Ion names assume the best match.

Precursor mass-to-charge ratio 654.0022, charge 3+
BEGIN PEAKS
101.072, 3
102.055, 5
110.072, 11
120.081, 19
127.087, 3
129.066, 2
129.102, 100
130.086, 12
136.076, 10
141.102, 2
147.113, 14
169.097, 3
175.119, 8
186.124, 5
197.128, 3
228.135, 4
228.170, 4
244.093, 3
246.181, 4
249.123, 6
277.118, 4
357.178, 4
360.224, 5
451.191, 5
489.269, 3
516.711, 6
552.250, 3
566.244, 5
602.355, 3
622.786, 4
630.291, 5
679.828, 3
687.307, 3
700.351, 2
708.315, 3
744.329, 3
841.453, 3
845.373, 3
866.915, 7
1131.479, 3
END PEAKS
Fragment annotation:
  147.113 y1 +K
  246.181 y2 +V
  360.224 y3 +N
  489.269 y4 +E
  602.355 y5 +L
  700.351 y11^2
  866.915 y14^2 +AFD
  228.170 b2 +VK
  630.291 b10^2
  679.828 b11^2 +V
  129.102 y1-18
  130.086 y1-17
  141.102 b3-18^2
  357.178 LEN internal
  102.055 immonium E
  110.072 immonium H
  120.081 immonium F
Interpretation: VKAFDRHC(cam)NMVLENVK
Confidence: 0.99
Mods: carbamidomethylation on C8
Elemental formula: C84H138N26O24S2
Theoretical neutral mass: 1958.9819 Da
Bonds covered: 8 of 15
Protein match: Small nuclear ribonucleoprotein Sm D2 (SNRPD2, P62316)
Location: 56-71
Species: Homo sapiens
Measured neutral mass: 1958.985 Da
Order not shown by the fragments: V1-K2, A3-D5, R6-M10

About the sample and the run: Biological source: Homo sapiens. Recorded for this sample: material: peripheral blood mononuclear cells; treatment: untreated control; extract: nuclear proteins; method: Q Exactive LC-MS/MS. Peptides were generated by digestion with trypsin. MS/MS fragmentation: HCD.